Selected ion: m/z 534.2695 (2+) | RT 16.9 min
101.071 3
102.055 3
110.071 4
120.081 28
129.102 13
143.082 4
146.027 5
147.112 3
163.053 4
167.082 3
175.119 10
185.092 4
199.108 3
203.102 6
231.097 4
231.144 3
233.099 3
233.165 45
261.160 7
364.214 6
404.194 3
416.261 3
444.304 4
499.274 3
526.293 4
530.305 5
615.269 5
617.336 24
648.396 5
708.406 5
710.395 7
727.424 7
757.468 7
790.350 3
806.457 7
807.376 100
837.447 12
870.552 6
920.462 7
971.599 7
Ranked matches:
- TEEGTLVYR 90%
Modifications: none
Chemical formula: C46H74N12O17
Monoisotopic mass: 1066.5295 Da
Mass error: -4.7 ppm
Matched intensity: 10%
Backbone bonds with an ion: 3 of 8
Neutral mass: 1066.524 Da
Stretches of unproven order: T1-E2, G4-Y8
Peak identities: Imm-E at 102.055 | y1 at 175.119 | a2 at 203.102 | b2 at 231.097 | y6 at 708.406 | y7 at 837.447

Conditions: The biological source of the sample is Akkermansia muciniphila ATCC BAA-835. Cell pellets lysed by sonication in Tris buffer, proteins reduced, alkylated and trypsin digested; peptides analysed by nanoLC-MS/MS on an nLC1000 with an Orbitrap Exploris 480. Recorded for this sample: strain: MucT (ATCC BAA-835); material: cells; medium: basal medium; treatment: vehicle control; time: 12 h. Proteolytic enzyme: trypsin. The mass spectrometer used was Orbitrap Exploris 480, with HCD as the fragmentation method.